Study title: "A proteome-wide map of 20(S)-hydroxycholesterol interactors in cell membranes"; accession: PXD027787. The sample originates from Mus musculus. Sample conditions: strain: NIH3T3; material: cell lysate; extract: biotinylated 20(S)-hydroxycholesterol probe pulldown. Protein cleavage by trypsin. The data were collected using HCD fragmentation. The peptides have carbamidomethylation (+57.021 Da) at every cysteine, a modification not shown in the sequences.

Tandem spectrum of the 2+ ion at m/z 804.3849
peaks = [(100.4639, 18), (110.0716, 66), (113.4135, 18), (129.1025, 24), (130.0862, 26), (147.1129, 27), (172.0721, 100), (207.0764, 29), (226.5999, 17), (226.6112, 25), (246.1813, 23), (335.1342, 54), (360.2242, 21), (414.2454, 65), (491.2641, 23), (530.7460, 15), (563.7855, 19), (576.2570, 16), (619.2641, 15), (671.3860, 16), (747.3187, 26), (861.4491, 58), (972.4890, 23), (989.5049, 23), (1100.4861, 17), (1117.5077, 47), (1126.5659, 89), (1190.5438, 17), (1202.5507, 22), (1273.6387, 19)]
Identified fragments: 147.1129 -> y1, 246.1813 -> y2, 360.2242 -> y3, 491.2641 -> y4, 861.4491 -> y7, 989.5049 -> y8, 1126.5659 -> y9, 563.7855 -> y9 2+, 1273.6387 -> y10, 172.0721 -> b1, 335.1342 -> b2, 619.2641 -> b4, 747.3187 -> b5, 1117.5077 -> b8, 129.1025 -> y1-H2O, 130.0862 -> y1-NH3, 972.4890 -> y8-NH3, 1100.4861 -> b8-NH3, 576.2570 -> int(YFHQ), 110.0716 -> imm. H
First choice: [Carbamyl]-QYFHQLQEMNVK (confidence 90%)
Modified residues: carbamylation on the N-terminus
Theoretical neutral mass: 1606.7562 Da
Precursor error: -0.6 ppm
Bond coverage: 9 of 11
Source protein: Leucine-rich PPR motif-containing protein, mitochondrial (Lrpprc, Q6PB66)
Residues: 605-616
Species: Mus musculus